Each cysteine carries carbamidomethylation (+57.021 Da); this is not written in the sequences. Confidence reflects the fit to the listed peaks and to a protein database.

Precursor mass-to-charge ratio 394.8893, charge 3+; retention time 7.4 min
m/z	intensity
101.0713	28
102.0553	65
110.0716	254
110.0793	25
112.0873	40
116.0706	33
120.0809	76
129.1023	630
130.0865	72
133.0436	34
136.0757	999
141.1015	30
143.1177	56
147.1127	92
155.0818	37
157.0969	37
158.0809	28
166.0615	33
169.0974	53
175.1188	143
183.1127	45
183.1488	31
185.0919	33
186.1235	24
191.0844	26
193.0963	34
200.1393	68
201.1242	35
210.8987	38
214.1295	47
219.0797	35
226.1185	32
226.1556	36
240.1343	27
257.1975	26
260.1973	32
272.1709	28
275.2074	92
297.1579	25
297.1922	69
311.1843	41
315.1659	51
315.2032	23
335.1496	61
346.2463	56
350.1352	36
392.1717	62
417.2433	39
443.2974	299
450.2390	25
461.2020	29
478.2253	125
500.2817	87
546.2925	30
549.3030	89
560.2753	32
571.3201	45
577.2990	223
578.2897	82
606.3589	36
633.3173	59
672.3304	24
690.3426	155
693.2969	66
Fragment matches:
102.0553  imm E
129.1023  y1-H2O
130.0865  y1-NH3
136.0757  imm Y
147.1127  y1
169.0974  b2-NH3
186.1235  b2
200.1393  internal AK
257.1975  y2-H2O
275.2074  y2
297.1579  b3-H2O
297.1922  internal PAK
315.1659  b3
346.2463  y3
350.1352  internal GEY
443.2974  y4
461.2020  b4-NH3
478.2253  b4
549.3030  a5
560.2753  b5-NH3
577.2990  b5
606.3589  y5
Best hit: KGEYVYPAKK - secure, 99%
Mods: none | Theoretical neutral mass: 1181.6445 Da | Mass error: +1.4 ppm | Explained intensity: 60% | Bonds covered: 8 of 9 | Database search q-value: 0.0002 | From protein: Putative helicase MOV-10 (Mov10, P23249) | Protein positions: 603-612 | Protein's organism: Mus musculus | Observed mass: 1181.646 Da

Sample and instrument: The biological source of the sample is Mus musculus. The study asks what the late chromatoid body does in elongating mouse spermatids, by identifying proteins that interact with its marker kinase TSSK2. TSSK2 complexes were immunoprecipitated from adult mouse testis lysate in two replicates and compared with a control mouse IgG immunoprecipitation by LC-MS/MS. Testis lysate in 1% Triton X-100; co-IP with anti-TSSK2 or mouse IgG on Protein G Dynabeads; on-bead digestion; nano-LC C18 40 min gradient; Q Exactive HF DDA top-10 HCD; Mascot/Proteome Discoverer search. Sample conditions: strain: C57BL/6; material: testis lysate; treatment: anti-TSSK2 immunoprecipitation; extract: co-immunoprecipitation on Protein G beads. Digestion of the proteins employed trypsin. Measured on Q Exactive HF (HCD).